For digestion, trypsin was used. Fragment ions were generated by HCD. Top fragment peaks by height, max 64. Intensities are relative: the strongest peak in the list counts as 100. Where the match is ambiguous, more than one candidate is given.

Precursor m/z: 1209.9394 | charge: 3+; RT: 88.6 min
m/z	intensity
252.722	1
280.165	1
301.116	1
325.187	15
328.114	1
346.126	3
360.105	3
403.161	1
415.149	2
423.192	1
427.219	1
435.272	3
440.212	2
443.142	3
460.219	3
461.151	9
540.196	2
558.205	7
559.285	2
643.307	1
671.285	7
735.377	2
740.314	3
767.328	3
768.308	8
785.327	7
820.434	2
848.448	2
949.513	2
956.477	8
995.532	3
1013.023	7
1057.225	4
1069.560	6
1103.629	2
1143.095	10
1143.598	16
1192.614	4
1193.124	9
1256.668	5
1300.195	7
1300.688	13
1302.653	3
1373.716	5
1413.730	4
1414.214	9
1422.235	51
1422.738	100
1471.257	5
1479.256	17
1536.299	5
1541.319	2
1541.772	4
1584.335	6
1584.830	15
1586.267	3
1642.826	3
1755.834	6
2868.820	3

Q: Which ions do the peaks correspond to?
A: {"435.27": "y3", "735.38": "y6", "848.45": "y7", "995.53": "y8", "1302.65": "y11", "1755.83": "y15", "956.48": "y16(2+)", "1013.02": "y17(2+)", "1069.56": "y18(2+)", "1143.10": "y19(2+)", "1192.61": "y20(2+)", "1256.67": "y21(2+)", "1300.20": "y22(2+)", "1373.72": "y23(2+)", "1422.24": "y24(2+)", "1479.26": "y25(2+)", "1584.34": "y27(2+)", "346.13": "b3", "461.15": "b4", "558.21": "b5", "671.29": "b6", "785.33": "b7", "643.31": "y11-17(2+)", "1413.73": "y24-17(2+)", "328.11": "b3-18", "443.14": "b4-18", "540.20": "b5-18", "767.33": "b7-18", "768.31": "b7-17", "301.12": "internal GNE", "325.19": "internal PIN", "360.11": "internal DED", "440.21": "internal DPIN", "460.22": "internal PFSQ", "559.29": "internal PFSQV", "1143.60": "y19(2+) iso1", "1193.12": "y20(2+) iso1", "1300.69": "y22(2+) iso1", "1422.74": "y24(2+) iso1", "1584.83": "y27(2+) iso1"}

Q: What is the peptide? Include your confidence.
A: TDEDPINPFSQVFILRPNNQGSYFIGNEIFR
Chance of being right: 0.99
Other candidates: none in contention